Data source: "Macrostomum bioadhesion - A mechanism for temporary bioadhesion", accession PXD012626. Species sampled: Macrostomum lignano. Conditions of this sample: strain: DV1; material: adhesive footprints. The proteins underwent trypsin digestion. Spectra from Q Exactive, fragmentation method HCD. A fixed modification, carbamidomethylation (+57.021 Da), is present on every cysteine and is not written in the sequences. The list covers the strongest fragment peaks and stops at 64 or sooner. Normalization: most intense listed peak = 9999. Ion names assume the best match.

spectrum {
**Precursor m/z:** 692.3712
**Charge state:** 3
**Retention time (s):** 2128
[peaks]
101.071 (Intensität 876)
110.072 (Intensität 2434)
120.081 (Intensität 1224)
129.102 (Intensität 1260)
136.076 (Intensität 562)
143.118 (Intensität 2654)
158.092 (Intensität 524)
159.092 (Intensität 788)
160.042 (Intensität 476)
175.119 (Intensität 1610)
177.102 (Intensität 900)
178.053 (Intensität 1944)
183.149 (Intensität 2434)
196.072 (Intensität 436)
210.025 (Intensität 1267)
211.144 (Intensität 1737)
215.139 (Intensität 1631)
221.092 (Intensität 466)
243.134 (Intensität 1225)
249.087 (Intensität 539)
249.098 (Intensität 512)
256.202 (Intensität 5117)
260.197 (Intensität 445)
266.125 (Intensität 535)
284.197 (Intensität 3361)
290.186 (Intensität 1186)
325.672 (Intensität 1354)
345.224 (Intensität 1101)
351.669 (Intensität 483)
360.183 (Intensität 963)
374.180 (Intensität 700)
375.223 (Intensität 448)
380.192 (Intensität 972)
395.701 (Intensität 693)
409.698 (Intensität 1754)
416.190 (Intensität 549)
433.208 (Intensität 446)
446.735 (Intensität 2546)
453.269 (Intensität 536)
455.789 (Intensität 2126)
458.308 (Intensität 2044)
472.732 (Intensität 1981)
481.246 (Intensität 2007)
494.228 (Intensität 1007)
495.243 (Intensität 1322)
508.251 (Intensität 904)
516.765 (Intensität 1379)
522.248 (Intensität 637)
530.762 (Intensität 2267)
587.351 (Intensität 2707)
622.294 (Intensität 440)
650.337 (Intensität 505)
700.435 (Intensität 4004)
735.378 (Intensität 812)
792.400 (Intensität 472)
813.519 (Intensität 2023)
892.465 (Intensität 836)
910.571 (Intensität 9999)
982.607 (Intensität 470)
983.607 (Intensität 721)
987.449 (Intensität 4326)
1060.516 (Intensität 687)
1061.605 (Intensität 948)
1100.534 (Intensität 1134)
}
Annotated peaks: -
Best candidate: no confident match
Neutral mass: 2074.092 Da